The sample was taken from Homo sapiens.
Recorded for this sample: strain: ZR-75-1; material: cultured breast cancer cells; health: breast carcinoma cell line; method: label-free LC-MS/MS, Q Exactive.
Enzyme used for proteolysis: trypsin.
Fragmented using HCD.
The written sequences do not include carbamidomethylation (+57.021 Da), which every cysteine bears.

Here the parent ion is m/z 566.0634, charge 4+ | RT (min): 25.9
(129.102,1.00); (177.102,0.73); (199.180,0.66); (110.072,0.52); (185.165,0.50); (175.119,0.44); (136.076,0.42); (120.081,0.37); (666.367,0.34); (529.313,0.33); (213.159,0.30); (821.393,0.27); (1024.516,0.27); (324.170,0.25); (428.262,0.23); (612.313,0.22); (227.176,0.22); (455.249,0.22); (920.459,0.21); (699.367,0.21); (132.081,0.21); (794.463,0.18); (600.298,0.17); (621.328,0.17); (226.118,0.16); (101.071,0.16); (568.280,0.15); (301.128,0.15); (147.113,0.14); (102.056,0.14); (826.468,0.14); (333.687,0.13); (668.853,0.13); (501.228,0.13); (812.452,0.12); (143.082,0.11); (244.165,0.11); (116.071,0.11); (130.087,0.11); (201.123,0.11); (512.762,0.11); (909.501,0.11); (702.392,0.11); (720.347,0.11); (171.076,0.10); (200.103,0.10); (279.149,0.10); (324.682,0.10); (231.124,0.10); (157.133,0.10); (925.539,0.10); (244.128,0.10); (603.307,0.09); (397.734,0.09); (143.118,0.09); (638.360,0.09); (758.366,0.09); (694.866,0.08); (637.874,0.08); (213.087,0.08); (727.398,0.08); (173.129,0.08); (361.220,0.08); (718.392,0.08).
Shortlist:
- IIAGDKEVVIAQN[+0.9840]DKHTGPVR (prob. 99%)
Monoisotopic mass: 2260.2175 Da
Backbone bonds with an ion: 12 of 20
Order not shown by the fragments: A3-E7, A11-Q12, G18-V20
What each peak is:
199.180  a2
110.072  H immonium
175.119  y1
666.367  y6
529.313  y5
1024.516  y9
428.262  y4
612.313  y11++
227.176  b2
455.249  y8++
794.463  y7
101.071  Q immonium
568.280  y10-NH3++
102.056  E immonium
826.468  b8
333.687  y6++
668.853  y12++
512.762  y9++
909.501  y8
324.682  y6-H2O++
925.539  b9
603.307  y11-H2O++
397.734  y7++
727.398  b7
718.392  y13++